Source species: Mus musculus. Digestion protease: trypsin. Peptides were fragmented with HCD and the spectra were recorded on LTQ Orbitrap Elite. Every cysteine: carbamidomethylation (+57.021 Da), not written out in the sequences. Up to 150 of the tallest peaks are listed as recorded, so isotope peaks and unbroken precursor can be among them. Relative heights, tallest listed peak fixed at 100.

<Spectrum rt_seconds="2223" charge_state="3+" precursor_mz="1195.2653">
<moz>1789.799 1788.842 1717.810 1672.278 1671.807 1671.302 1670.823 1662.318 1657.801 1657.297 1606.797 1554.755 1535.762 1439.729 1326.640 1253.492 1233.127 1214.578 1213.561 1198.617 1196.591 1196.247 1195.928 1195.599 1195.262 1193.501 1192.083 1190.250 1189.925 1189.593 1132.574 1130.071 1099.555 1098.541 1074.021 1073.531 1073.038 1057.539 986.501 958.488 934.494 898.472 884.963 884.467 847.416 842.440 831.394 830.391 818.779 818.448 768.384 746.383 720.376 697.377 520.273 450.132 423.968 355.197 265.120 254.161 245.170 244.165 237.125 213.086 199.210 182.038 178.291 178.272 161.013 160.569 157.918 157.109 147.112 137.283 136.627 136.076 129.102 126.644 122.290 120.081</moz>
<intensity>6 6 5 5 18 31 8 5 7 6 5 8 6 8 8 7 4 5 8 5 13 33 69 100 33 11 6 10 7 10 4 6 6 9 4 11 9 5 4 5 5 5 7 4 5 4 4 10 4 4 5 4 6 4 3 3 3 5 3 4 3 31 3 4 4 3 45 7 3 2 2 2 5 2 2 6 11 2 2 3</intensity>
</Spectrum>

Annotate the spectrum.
{"120.081": "imm F", "129.102": "y_1-H2O+", "136.076": "imm Y", "147.112": "y_1+", "244.165": "y_2+", "245.170": "y_2+ iso1", "254.161": "b_2+", "265.120": "internal TY", "355.197": "y_3-H2O+", "520.273": "y_4+", "720.376": "y_11++", "768.384": "b_13++", "830.391": "b_7+", "831.394": "b_7+ iso1", "898.472": "b_15++", "958.488": "b_8+", "1057.539": "b_9+", "1073.038": "b_18++", "1073.531": "b_18++ iso1", "1098.541": "y_8+", "1189.593": "precursor-NH3+++", "1189.925": "precursor-NH3+++ iso1", "1190.250": "precursor-NH3+++ iso2", "1195.262": "precursor+++", "1195.599": "precursor+++ iso1", "1195.928": "precursor+++ iso2", "1213.561": "y_9+", "1326.640": "y_10+", "1439.729": "y_11+", "1535.762": "b_13+", "1554.755": "y_12+", "1657.297": "y_27-NH3++", "1657.801": "y_27-NH3++ iso1", "1662.318": "b_27-NH3++", "1670.823": "b_27++", "1717.810": "y_13+", "1788.842": "y_14+"}

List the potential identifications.
RPWFAGDKVTYVDFLAYDILDQYRMFEPK
P(correct): 99%